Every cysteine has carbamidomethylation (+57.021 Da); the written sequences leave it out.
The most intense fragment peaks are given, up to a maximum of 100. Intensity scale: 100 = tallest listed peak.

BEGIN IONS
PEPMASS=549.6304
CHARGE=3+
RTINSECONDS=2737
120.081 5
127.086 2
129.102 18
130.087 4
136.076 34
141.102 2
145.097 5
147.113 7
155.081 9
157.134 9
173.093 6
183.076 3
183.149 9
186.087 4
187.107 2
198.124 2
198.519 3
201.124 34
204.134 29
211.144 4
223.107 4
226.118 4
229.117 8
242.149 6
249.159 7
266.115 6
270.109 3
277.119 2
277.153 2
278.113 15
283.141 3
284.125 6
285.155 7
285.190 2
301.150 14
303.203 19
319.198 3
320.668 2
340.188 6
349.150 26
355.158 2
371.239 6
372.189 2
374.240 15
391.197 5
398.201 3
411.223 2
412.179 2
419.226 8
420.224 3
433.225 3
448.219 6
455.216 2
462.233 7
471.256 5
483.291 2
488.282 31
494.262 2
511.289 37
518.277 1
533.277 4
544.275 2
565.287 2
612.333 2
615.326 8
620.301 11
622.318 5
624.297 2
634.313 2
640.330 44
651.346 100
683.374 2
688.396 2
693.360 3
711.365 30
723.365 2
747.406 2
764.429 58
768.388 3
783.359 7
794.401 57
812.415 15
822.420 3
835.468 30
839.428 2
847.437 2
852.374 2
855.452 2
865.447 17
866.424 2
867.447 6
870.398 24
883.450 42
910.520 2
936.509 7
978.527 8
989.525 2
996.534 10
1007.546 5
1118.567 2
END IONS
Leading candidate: KGDPIEATAIYNAVGK [very high, 99%]
Modifications: none
Chemical formula: C73H119N19O24
Calculated mass: 1645.8675 Da
Mass error: +1.1 ppm
Cleavages seen: 13 of 15
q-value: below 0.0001
Protein: Polyketide synthase protein (SMACR_07685, A0A8S8ZY07)
Protein positions: 349-364
Species: Sordaria macrospora
Stretches of unproven order: K1-D3
Explained peaks: 129.102 [y1-H2O] | 130.087 [y1-NH3] | 136.076 [imm Y] | 145.097 [AT-CO internal] | 147.113 [y1] | 155.081 [AT-H2O internal] | 173.093 [AT internal] | 183.149 [PI-CO internal] | 186.087 [NA internal] | 187.107 [y2-NH3] | 204.134 [y2] | 211.144 [PI internal] | 249.159 [IY-CO internal] | 270.109 [GDP internal] | 277.153 [IY internal] | 278.113 [YN internal] | 283.141 [b3-H2O] | 284.125 [b3-NH3] | 285.155 [NAV internal] | 285.190 [y3-H2O] | 301.150 [b3] | 303.203 [y3] | 320.668 [b6(2+)] | 340.188 [PIE internal] | 349.150 [YNA internal] | 374.240 [y4] | 391.197 [IYN internal] | 398.201 [b4] | 411.223 [PIEA internal] | 433.225 [b9-H2O(2+)] | 448.219 [YNAV internal] | 455.216 [DPIE internal] | 462.233 [AIYN internal] | 471.256 [y5-NH3] | 483.291 [a5] | 488.282 [y5] | 494.262 [b5-NH3] | 511.289 [b5] | 612.333 [a6] | 622.318 [b6-H2O] | 634.313 [y6-NH3] | 640.330 [b6] | 651.346 [y6] | 683.374 [a7] | 693.360 [b7-H2O] | 711.365 [b7] | 747.406 [y7-NH3] | 764.429 [y7] | 794.401 [b8-H2O] | 812.415 [b8] | 835.468 [y8] | 855.452 [a9] | 865.447 [b9-H2O] | 866.424 [b9-NH3] | 883.450 [b9] | 936.509 [y9] | 978.527 [b10-H2O] | 996.534 [b10] | 1007.546 [y10]

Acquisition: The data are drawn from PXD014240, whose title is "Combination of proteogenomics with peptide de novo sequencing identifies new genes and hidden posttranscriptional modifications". The sample was prepared from Sordaria macrospora. The peptides come from proteins digested with trypsin.